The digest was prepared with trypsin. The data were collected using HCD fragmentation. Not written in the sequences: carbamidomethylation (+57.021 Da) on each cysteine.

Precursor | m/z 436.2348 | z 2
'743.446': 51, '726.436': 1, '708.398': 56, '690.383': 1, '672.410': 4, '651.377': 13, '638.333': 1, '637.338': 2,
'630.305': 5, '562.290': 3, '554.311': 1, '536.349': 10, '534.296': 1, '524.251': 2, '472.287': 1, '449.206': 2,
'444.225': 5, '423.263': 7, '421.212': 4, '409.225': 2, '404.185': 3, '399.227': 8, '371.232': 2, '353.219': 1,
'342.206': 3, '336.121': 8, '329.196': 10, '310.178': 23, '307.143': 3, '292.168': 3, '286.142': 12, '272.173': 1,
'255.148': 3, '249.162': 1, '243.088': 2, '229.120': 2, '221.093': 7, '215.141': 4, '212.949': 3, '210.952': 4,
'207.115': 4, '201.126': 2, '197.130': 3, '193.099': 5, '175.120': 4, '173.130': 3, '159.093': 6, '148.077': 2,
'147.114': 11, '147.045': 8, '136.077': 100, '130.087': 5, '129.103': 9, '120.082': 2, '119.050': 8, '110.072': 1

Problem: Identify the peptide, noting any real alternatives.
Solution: YGDLLYK
Probability correct: 99%

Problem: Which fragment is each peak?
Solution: 129.103 -> y1-H2O | 130.087 -> y1-NH3 | 136.077 -> imm Y | 147.114 -> y1 | 193.099 -> a2 | 201.126 -> internal-DL-CO | 221.093 -> b2 | 229.120 -> internal-DL | 286.142 -> internal-GDL | 292.168 -> y2-H2O | 310.178 -> y2 | 336.121 -> b3 | 342.206 -> internal-DLL | 399.227 -> internal-GDLL | 421.212 -> a4 | 423.263 -> y3 | 449.206 -> b4 | 534.296 -> a5 | 536.349 -> y4 | 562.290 -> b5 | 651.377 -> y5 | 690.383 -> y6-H2O | 708.398 -> y6

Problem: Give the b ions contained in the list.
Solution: b2, b3, b4 and b5.

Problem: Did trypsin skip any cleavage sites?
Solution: Count: 0.